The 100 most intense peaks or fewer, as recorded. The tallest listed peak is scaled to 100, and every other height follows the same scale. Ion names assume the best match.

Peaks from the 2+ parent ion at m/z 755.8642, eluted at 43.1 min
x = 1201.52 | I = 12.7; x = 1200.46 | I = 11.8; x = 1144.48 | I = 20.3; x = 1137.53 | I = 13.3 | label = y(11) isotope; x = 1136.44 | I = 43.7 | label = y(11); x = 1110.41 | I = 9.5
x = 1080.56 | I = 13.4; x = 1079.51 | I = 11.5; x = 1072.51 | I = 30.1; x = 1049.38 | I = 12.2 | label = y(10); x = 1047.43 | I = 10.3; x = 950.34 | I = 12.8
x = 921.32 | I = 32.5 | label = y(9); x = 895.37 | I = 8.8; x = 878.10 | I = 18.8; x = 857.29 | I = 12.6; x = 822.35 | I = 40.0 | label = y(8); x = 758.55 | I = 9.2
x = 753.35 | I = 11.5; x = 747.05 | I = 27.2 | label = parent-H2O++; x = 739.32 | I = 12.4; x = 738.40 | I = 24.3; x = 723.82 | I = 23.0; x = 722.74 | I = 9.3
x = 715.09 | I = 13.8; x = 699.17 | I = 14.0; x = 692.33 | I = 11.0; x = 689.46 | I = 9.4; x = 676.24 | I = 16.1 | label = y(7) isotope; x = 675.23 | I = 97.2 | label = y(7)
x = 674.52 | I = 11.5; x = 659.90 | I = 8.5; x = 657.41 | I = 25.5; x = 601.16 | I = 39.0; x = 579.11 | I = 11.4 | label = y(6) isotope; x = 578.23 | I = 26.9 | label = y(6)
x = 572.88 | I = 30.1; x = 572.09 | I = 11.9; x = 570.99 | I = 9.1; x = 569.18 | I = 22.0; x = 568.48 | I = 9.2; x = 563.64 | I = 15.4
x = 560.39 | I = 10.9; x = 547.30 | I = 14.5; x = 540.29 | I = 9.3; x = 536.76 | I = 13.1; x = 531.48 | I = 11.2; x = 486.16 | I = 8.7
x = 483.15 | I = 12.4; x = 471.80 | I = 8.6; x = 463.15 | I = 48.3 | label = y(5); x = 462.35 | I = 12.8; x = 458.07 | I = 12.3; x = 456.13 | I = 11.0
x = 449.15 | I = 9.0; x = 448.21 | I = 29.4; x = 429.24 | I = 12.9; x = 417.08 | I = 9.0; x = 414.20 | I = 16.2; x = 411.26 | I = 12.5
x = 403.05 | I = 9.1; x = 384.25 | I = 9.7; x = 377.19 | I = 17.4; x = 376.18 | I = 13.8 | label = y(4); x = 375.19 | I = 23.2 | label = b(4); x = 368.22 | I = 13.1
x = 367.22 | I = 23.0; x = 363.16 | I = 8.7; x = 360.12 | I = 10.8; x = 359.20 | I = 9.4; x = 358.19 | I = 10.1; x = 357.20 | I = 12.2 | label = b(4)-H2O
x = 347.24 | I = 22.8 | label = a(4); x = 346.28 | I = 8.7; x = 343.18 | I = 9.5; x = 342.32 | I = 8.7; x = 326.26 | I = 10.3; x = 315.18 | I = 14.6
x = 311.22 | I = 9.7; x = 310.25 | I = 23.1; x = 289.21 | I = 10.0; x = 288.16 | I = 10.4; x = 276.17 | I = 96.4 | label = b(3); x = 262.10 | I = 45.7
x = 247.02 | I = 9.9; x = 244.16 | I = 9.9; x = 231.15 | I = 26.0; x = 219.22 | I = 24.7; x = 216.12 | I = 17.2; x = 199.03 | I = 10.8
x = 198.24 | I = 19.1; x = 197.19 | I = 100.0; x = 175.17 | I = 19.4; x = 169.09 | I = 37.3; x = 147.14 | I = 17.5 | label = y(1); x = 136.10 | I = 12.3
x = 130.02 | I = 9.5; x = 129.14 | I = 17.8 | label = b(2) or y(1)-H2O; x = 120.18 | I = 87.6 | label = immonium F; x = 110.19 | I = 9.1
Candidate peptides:
1. GAFVSQVM(+15.99)PN(+0.98)SSAAK (0.98)
PTMs: oxidation on M8 and deamidation on N10
Molecular formula: C64H103N17O23S
Theoretical neutral mass: 1509.7133 Da
Precursor mass error: +0.3 ppm
Explained intensity: 34%
Bonds covered: 10 of 14
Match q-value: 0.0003
Observed mass: 1509.714 Da
Order not shown by the fragments: G1-F3, S12-A14

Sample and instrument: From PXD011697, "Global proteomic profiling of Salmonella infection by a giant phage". Taxonomy: Salmonella phage SPN3US. Experimental condition: material: cells; medium: M9CA medium with glucose. Digestion: trypsin. Tandem mass spectra were obtained on Orbitrap Fusion Lumos. Fragments were measured at unit resolution, so match them within 0.5 m/z.